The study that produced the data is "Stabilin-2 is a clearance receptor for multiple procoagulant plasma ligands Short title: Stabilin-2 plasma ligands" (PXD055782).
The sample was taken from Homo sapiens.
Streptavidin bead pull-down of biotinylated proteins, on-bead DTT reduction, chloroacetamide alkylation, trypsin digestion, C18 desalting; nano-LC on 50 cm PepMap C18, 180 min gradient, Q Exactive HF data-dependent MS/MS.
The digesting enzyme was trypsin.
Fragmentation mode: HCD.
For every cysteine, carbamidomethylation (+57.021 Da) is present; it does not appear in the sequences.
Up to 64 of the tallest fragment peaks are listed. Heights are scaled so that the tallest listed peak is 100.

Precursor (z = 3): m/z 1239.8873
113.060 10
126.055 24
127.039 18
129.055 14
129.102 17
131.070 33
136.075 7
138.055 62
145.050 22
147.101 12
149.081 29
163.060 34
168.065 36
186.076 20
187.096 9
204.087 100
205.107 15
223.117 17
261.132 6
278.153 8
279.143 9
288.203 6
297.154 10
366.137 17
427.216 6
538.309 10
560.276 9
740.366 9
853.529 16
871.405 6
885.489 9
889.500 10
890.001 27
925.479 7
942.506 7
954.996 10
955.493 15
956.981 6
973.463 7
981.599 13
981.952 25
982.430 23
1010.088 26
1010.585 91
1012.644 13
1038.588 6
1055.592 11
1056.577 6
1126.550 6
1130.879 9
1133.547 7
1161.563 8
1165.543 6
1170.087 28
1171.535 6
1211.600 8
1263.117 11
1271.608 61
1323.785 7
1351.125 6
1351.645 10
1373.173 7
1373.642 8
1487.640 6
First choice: IKGIVENMGINANN[Glycan:HexNAc2Hex6]MSDFIMK
Assignment confidence: 0.90
Modified residues: an N-glycan of composition HexNAc2Hex6 on N14
Molecular formula: C152H253N29O71S3
Monoisotopic mass: 3716.6240 Da
Mass error: +4.3 ppm
Matched intensity: 38%
Bond coverage: 7 of 20
Organism: Homo sapiens
Precursor neutral mass: 3716.640 Da
Residues the ladder does not order: I1-M8, N11-N14, S16-D17, F18-I19, M20-K21
Annotated peaks: [(204.087, "ox HexNAc"), (138.055, "ox HexNAc fragment"), (1271.608, "Y1^2"), (168.065, "ox HexNAc-2H2O"), (1170.087, "Y0^2"), (186.076, "ox HexNAc-H2O"), (129.102, "y1-H2O"), (366.137, "ox HexHexNAc"), (1055.592, "b10"), (538.309, "y4"), (740.366, "y6"), (885.489, "b8"), (278.153, "y2"), (942.506, "b9"), (1373.173, "Y2^2"), (925.479, "b9-NH3"), (871.405, "y7")]